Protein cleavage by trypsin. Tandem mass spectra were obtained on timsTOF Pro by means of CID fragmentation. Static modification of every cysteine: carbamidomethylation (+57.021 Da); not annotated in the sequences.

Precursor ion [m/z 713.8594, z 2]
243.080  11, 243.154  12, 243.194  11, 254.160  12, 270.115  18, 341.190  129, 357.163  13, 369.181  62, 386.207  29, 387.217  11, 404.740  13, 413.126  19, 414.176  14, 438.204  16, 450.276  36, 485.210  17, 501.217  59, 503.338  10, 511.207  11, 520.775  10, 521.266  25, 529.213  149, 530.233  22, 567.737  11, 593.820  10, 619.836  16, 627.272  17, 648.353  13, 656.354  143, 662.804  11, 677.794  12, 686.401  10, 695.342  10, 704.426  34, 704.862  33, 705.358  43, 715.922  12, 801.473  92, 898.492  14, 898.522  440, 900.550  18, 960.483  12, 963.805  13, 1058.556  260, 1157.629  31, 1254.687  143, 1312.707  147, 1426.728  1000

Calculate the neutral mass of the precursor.
1425.704 Da, obtained as 2 × (m/z − 1.00728).

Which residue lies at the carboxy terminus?
Arginine [R].

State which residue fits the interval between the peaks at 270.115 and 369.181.
Delta = 99.066; match: valine (V) (residue mass 99.068).

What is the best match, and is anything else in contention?
#1 DGPVCPPSNKLSR | almost certain, 99%

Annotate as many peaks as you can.
p 1426.728; y8 898.522; y9 1058.556; b5 529.213; y12²⁺ 656.354; y11 1254.687; a4 341.190; y7 801.473; b4 369.181; a5 501.217; p-NH3²⁺ 705.358; y6 704.426; p-H2O²⁺ 704.862; y10 1157.629; y9-NH3²⁺ 521.266; b3 270.115; int. PVC 357.163; b5-H2O 511.207; y4 503.338; y9-H2O²⁺ 520.775; y6-H2O 686.401